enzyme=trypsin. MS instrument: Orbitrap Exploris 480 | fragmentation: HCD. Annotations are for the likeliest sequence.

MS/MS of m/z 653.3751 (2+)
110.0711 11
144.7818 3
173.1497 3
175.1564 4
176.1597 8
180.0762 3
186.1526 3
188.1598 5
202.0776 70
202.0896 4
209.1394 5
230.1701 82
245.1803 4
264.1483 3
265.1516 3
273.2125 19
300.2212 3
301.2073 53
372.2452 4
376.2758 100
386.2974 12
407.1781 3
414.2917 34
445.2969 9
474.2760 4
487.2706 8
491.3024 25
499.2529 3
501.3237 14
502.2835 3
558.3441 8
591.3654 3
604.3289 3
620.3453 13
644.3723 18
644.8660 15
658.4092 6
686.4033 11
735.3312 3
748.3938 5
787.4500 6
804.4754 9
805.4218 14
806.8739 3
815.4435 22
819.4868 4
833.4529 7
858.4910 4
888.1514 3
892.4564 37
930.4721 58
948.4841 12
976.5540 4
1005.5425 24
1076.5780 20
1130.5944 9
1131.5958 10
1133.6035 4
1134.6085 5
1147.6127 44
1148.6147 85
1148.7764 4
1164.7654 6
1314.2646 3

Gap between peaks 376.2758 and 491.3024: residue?
The two peaks differ by 115.0266; this matches asparagine (N) with deamidation, residue mass 115.0269.

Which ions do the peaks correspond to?
376.2758: y1 +K[TMT6plex]
491.3024: y2 +N[Deamidated]
620.3453: y3 +E
805.4218: y5 +GQ
892.4564: y6 +S
1005.5425: y7 +I
301.2073: b1 +[TMT6plex]-A
414.2917: b2 +I
501.3237: b3 +S
558.3441: b4 +G
686.4033: b5 +Q
815.4435: b6 +E
930.4721: b7 +N[Deamidated]
474.2760: y2-NH3
273.2125: a1
386.2974: a2
658.4092: a5
787.4500: a6
644.3723: prec-H2O^2
644.8660: prec-NH3^2
230.1701: tag ion

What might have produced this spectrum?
{"[TMT6plex]-AISGQEN[Deamidated]K[TMT6plex]": "very high"}